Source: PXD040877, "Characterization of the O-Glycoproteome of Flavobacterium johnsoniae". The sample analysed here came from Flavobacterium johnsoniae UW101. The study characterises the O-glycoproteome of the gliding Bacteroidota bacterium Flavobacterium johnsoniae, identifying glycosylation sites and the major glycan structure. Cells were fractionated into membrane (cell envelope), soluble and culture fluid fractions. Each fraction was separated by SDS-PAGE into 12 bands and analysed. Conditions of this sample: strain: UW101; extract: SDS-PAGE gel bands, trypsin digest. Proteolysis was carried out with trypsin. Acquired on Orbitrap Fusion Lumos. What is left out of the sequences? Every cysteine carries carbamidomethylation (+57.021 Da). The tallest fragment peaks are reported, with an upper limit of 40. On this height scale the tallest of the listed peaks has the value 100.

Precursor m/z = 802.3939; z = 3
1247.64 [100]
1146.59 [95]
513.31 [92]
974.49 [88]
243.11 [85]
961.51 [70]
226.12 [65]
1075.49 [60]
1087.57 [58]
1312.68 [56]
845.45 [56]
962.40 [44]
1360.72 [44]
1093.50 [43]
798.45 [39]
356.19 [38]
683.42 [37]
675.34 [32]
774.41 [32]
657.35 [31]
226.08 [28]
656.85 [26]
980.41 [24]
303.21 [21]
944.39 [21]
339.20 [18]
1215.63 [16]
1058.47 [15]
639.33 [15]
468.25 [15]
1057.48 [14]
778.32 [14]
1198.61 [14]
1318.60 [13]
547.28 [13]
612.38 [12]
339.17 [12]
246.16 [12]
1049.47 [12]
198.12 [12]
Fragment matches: y2 +RK 303.21, y4 +ED 547.28, y5 +Q 675.34, y6 +V 774.41, y7 +A 845.45, y8 +E 974.49, y9 +I 1087.57, y10 +Q 1215.63, y11 +P 1312.68, y11^2 656.85, b6 778.32, b8 +TT 980.41, b9 +I 1093.50, b11 +PQ 1318.60, y10-NH3 1198.61, b8-H2O 962.40, b9-H2O 1075.49, internal PQ-CO 198.12, internal PQ 226.12, internal IPQ 339.20, internal PQIE 468.25, y11^2+i 657.35
Possible identities: {"ESYFHNTTIPQIEAVQEDRK": 0.99}
Mods: none | Formula: C105H161N29O36 | Matched intensity: 50% | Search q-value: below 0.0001 | Source protein: Uncharacterized protein (Fjoh_2059, A5FI83) | Residues: 1984-2003 | Protein's organism: Flavobacterium johnsoniae | Measured neutral mass: 2404.160 Da | Order not shown by the fragments: E1-N6, E17-D18, R19-K20
Probably co-isolated: NQLTGQYDAVPAVAR (2+, m/z 801.91): b2 243.11, y2 246.16, b3 356.19, y5 513.31, y6 612.38, y7 683.42, y8 798.45, y9 961.51, y11 1146.59, y12 1247.64, y13 1360.72